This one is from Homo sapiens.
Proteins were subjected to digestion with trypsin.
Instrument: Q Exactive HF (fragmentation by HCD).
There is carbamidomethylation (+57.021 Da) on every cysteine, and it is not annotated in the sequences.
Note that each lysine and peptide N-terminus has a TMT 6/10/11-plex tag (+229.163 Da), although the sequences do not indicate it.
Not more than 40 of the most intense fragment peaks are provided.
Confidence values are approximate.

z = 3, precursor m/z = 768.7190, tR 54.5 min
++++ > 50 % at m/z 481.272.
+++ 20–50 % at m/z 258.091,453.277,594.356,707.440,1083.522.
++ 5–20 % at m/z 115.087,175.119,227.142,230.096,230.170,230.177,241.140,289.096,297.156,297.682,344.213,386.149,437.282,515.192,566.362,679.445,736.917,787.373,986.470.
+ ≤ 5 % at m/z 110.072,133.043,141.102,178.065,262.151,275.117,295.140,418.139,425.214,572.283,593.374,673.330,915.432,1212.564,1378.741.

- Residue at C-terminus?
  Arginine (R)

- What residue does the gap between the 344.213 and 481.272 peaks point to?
  The difference is 137.059, which corresponds to histidine (H), residue mass 137.059.

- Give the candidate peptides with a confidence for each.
  GGHILPCQEPAQNTFYSR
Confidence: very high, 99%
Close rivals: nothing close

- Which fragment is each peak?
  b(3): 481.27
b(4): 594.36
y(9): 1083.52
a(3): 453.28
b(5): 707.44
int. PC: 258.09
a(4): 566.36
int. PC-CO: 230.10
b(2): 344.21
b(3) 2+: 241.14
int. PCQ: 386.15
intact tag: 230.17
b(4) 2+: 297.68
y(1): 175.12
y(6): 787.37
a(5): 679.45
int. CQ: 289.10
y(8): 986.47
int. PAQ: 297.16
int. PCQE: 515.19
y(7): 915.43
y(10): 1212.56
imm. H: 110.07
y(5): 673.33
y(3): 425.21
y(2): 262.15
y(4): 572.28
imm. C(cam): 133.04
int. CQE: 418.14

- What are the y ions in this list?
  y1, y2, y3, y4, y5, y6, y7, y8, y9 and y10.